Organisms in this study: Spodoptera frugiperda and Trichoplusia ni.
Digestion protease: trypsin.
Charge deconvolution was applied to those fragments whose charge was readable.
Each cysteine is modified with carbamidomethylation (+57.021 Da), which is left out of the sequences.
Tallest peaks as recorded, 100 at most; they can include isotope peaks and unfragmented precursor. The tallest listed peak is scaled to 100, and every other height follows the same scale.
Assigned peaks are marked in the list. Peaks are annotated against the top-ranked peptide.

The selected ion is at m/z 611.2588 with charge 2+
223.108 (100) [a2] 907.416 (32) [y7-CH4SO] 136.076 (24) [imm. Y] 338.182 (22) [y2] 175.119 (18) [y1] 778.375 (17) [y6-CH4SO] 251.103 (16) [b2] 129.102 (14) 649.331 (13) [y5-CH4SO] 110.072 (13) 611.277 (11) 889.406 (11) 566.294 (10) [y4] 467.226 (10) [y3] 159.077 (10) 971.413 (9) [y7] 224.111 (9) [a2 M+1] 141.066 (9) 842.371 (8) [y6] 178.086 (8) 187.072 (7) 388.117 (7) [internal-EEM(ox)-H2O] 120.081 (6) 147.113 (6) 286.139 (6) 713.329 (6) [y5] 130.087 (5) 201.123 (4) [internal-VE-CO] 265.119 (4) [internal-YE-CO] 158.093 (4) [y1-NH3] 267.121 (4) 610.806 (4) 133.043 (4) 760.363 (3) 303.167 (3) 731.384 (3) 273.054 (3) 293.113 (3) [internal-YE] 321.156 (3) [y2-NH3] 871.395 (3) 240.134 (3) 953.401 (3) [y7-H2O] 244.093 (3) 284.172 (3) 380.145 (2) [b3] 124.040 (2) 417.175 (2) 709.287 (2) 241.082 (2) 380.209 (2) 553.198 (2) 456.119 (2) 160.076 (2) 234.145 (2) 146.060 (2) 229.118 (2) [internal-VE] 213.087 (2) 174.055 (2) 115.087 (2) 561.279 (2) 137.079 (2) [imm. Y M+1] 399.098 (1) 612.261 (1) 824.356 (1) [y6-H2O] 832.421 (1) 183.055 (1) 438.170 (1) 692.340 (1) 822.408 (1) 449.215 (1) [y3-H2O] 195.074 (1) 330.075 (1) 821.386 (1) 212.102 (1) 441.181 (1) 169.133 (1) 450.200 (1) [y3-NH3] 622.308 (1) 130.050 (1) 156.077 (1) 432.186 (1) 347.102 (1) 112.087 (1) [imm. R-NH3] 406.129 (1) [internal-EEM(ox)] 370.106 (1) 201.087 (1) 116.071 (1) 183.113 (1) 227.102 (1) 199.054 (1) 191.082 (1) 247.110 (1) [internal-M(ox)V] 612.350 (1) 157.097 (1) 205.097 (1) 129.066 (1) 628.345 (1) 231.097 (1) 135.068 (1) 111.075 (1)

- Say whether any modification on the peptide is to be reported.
  Yes. Modification(s): oxidation on M5.

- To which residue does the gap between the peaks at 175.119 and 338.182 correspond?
  The gap comes to 163.063. The residue that fits is tyrosine (Y), residue mass 163.063.

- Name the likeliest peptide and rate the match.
  #1 SYEEM(ox)VEYR: 99%

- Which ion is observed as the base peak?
  The identity of the m/z 223.108 peak is a2: the first 2 residues (SY), charge 1+, minus CO.

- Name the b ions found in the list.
  b2 and b3.

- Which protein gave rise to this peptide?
  SFRICE_010656 (SFRICE_010656, A0A2H1V878, Spodoptera frugiperda), residues 180 to 188; the same sequence is also encoded elsewhere (other genes: 1).

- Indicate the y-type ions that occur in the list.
  y1, y2, y3, y4, y5, y6 and y7.